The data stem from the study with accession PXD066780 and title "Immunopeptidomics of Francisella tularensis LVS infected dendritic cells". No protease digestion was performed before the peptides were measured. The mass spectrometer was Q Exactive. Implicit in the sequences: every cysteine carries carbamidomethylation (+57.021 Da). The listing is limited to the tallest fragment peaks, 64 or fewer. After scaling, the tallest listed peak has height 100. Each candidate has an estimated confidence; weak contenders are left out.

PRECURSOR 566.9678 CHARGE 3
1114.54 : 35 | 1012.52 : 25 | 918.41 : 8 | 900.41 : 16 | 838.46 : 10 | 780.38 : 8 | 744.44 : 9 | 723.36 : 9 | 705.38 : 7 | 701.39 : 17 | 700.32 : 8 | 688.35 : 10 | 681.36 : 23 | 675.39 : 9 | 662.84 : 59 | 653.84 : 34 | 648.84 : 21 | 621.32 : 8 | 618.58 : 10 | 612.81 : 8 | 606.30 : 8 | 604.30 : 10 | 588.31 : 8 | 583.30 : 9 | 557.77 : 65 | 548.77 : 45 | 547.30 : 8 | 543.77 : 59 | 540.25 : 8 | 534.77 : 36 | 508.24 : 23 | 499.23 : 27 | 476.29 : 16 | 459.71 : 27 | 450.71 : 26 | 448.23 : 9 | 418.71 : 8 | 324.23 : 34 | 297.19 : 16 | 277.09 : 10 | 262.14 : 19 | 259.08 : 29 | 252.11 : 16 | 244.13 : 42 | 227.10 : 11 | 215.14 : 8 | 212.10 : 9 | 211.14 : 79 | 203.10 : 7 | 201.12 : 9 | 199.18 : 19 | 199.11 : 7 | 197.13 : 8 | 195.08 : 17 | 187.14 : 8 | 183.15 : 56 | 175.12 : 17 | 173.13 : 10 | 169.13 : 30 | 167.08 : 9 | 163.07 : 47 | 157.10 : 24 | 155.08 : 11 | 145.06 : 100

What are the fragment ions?
163.07,y2+
262.14,y3+
277.09,b2+
918.41,b7+
459.71,b7++
508.24,b8++
1114.54,b9+
557.77,b9++
606.30,b10++
662.84,b11++
145.06,y2-H2O+
244.13,y3-H2O+
259.08,b2-H2O+
900.41,b7-H2O+
450.71,b7-H2O++
499.23,b8-H2O++
548.77,b9-H2O++
653.84,b11-H2O++
157.10,VG internal
169.13,PV-CO internal
183.15,PL-CO internal
197.13,PV internal
211.14,PL internal
212.10,NP internal
252.11,HN internal
324.23,PLI internal
448.23,VHNP internal

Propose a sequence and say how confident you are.
  EM(ox)YKVHNPVPLIVGS (confidence 99%)

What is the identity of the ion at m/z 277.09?
m/z 277.09 represents b2+, namely the first 2 residues (EM), charge 1+.

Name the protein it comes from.
Integrin alpha-X (Itgax, Q9QXH4, Mus musculus), residues 1107 to 1121.

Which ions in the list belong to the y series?
y2 and y3.